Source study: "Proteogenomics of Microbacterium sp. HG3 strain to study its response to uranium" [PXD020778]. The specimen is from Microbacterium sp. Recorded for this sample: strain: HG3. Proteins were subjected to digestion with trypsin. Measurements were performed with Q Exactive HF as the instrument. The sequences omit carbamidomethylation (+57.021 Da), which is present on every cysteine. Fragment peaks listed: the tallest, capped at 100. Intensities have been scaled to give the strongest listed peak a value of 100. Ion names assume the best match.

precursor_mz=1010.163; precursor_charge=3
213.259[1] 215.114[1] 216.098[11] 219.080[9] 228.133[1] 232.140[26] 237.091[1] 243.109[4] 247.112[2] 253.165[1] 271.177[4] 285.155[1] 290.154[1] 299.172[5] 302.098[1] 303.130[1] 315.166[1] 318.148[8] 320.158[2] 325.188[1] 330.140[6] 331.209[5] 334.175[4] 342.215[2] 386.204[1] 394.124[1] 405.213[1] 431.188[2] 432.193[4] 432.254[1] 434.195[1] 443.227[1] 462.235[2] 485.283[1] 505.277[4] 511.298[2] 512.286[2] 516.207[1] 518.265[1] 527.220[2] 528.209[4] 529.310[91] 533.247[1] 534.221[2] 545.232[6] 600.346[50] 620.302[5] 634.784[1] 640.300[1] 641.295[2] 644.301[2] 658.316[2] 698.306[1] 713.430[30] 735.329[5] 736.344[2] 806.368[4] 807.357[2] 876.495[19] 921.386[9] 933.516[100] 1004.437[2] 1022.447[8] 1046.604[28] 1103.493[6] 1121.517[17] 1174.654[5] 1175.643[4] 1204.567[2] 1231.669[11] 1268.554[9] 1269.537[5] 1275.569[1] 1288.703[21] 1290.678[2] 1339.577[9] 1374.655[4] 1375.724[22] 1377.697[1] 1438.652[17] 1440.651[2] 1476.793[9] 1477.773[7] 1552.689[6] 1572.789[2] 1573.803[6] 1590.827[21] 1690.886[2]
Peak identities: y2 +GR = 232.140 | y3 +V = 331.209 | y4 +T = 432.254 | y5 +P = 529.310 | y6 +A = 600.346 | y7 +L = 713.430 | y8 +Y = 876.495 | y9 +G = 933.516 | y10 +I = 1046.604 | y11 +Q = 1174.654 | y12 +G = 1231.669 | y13 +G = 1288.703 | y14 +S = 1375.724 | y15 +T = 1476.793 | y16 +N = 1590.827 | b3 +AKA = 271.177 | b4 +A = 342.215 | b5 +Y = 505.277 | b6 +D = 620.302 | b7 +D = 735.329 | b8 +A = 806.368 | b9 +D = 921.386 | b10 +T = 1022.447 | b11 +V = 1121.517 | b12 +M[Oxidation] = 1268.554 | b12++ = 634.784 | b13 +A = 1339.577 | b14 +V = 1438.652 | b15 +N = 1552.689 | y2-NH3 = 215.114 | y5-H2O = 511.298 | y5-NH3 = 512.286 | y16-H2O = 1572.789 | y16-NH3 = 1573.803 | b3-H2O = 253.165 | b4-NH3 = 325.188 | b10-H2O = 1004.437 | b11-H2O = 1103.493 | b14-CH4SO = 1374.655 | int. NT = 216.098 | int. M[Oxidation]A = 219.080 | int. GGQ = 243.109 | int. VM[Oxidation] = 247.112 | int. AVN = 285.155 | int. GQI = 299.172 | int. DDA = 302.098 | int. NTS = 303.130 | int. VNT = 315.166 | int. VM[Oxidation]A = 318.148 | int. SGGQ = 330.140 | int. IGY = 334.175 | int. AVNT = 386.204 | int. YDD = 394.124 | int. GYLA = 405.213 | int. M[Oxidation]AVN = 432.193 | int. QIGY = 462.235
Best candidate: AKAAYDDADTVM[Oxidation]AVNTSGGQIGYLAPTVGR
Assignment confidence: 0.99
PTMs: oxidation on M12 | Monoisotopic mass: 3027.4608 Da | Measured neutral mass: 3027.467 Da